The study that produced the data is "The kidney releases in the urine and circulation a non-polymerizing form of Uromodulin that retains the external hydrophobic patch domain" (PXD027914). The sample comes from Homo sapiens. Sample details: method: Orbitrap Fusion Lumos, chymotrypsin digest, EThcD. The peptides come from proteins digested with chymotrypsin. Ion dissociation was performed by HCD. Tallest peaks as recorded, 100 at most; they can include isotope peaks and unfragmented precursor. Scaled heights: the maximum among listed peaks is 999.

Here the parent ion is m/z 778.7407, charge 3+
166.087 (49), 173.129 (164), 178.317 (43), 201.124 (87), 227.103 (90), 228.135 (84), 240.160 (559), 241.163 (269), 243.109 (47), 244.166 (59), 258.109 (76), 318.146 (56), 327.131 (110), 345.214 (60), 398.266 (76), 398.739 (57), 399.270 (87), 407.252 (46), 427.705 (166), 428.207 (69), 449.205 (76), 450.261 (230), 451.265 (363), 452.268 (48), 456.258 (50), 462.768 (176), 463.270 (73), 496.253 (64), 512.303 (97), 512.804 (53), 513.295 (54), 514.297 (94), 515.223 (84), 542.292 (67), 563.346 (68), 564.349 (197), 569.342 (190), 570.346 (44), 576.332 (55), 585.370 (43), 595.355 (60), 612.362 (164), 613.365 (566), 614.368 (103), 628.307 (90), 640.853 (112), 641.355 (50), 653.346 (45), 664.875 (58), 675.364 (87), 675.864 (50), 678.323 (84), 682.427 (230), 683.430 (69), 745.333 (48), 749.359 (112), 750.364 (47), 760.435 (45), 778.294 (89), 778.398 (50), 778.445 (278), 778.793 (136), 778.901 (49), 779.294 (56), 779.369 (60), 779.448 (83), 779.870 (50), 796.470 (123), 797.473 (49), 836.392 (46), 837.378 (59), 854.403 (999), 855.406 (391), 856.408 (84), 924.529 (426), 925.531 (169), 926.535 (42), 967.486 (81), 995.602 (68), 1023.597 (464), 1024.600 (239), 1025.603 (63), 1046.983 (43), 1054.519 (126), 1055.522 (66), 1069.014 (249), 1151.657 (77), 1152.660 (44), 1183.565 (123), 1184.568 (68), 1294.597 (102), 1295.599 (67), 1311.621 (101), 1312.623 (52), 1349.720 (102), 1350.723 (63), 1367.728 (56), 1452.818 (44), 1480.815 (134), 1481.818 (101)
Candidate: RGIEILNQVQESLPELSNHAS, almost certain
PTMs: none
Molecular formula: C99H164N30O35
Matched intensity: 58%
Bond coverage: 12 of 20
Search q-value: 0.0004
From protein: Inter-alpha-trypsin inhibitor heavy chain H1 (ITIH1, P19827)
Residues: 376-396
Taxon: Homo sapiens
Precursor neutral mass: 2333.200 Da
Specificity: one end was not made by the enzyme
Peak labels:
ion	m/z
internal SL-CO	173.129
internal SL	201.124
internal PE	227.103
internal LN	228.135
internal NQ	243.109
internal QE	258.109
b7²⁺	398.739
y8²⁺	427.705
y8²⁺ isotope	428.207
b4	456.258
b8²⁺	462.768
b8²⁺ isotope	463.270
b9²⁺	512.303
b9²⁺ isotope	512.804
y5	515.223
b5	569.342
b5 isotope	570.346
b10²⁺	576.332
y6	628.307
b11²⁺	640.853
b11²⁺ isotope	641.355
b12-H2O²⁺	675.364
b12-H2O²⁺ isotope	675.864
internal PELSNH	678.323
b6	682.427
b6 isotope	683.430
b7	796.470
b7 isotope	797.473
y8-H2O	836.392
y8-NH3	837.378
y8	854.403
y8 isotope	855.406
y8 2nd isotope	856.408
b8	924.529
b8 isotope	925.531
b8 2nd isotope	926.535
y9	967.486
a9	995.602
b9	1023.597
b9 isotope	1024.600
b9 2nd isotope	1025.603
y10	1054.519
y10 isotope	1055.522
b10	1151.657
b10 isotope	1152.660
y11	1183.565
y11 isotope	1184.568
y12-NH3	1294.597
y12-NH3 isotope	1295.599
y12	1311.621
y12 isotope	1312.623
b12-H2O	1349.720
b12-H2O isotope	1350.723
b12	1367.728
a13	1452.818
b13	1480.815
b13 isotope	1481.818